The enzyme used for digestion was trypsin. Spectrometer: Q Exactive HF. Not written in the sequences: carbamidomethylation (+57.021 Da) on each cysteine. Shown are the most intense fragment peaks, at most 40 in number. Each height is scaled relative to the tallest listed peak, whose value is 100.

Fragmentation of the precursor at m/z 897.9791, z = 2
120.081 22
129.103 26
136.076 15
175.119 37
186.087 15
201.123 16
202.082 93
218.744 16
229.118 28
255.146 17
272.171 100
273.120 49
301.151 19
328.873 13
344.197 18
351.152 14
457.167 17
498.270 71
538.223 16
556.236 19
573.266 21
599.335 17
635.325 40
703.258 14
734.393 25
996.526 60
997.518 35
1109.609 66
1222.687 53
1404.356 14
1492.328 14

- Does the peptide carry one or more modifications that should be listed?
  No modification to report.

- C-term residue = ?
  Arginine, symbol R.

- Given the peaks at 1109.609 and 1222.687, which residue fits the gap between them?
  The gap comes to 113.078. The residue that fits is leucine or isoleucine (L/I), residue mass 113.084.

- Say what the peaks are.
  175.119: y1
272.171: y2
498.270: y4
635.325: y5
734.393: y6
996.526: y8
1109.609: y9
1222.687: y10
202.082: b2
273.120: b3
573.266: b6
255.146: y2-NH3
457.167: b5-NH3
556.236: b6-NH3
186.087: internal-NA
301.151: internal-SNV
136.076: imm(Y)

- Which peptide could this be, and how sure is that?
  {"SNASNVLLVYVHPEPR": "99%"}

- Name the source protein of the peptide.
  Glutathione-regulated potassium-efflux system ancillary protein KefG (kefG, B4EYX0, Proteus mirabilis), residues 2 to 17.

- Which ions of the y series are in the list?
  y1, y2, y4, y5, y6, y8, y9 and y10.